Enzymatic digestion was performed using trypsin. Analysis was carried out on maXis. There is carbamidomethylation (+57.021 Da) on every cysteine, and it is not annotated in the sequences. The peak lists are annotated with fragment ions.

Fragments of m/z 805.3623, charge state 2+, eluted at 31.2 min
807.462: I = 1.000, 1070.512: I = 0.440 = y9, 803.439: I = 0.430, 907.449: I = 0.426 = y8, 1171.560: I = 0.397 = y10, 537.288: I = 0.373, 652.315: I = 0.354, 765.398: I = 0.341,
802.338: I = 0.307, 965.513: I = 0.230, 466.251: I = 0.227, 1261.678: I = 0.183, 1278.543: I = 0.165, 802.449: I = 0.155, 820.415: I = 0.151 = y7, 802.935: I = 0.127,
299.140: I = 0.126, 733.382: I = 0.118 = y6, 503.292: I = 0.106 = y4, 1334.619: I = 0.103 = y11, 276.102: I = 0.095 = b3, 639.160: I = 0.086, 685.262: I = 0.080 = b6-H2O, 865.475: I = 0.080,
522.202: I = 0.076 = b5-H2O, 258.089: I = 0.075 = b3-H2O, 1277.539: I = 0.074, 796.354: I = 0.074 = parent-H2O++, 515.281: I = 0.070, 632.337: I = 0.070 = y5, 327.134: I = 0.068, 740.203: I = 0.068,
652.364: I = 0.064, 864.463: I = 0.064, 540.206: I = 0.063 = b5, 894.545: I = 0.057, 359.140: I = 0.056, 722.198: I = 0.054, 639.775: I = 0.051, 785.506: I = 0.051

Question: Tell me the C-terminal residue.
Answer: That is arginine (R).

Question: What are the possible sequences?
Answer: GSMYTYSSTESQIR
Reliability: confident

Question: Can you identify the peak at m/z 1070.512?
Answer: Identity of m/z 1070.512: y9 - the last 9 residues (YSSTESQIR), charge 1+.

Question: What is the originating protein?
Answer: Tetratricopeptide repeat (TPR)-like superfamily protein (TRAPPC8, F4KCR0), residues 323 to 336 (other genes whose proteins hold it: 3).

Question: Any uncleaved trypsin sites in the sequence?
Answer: None.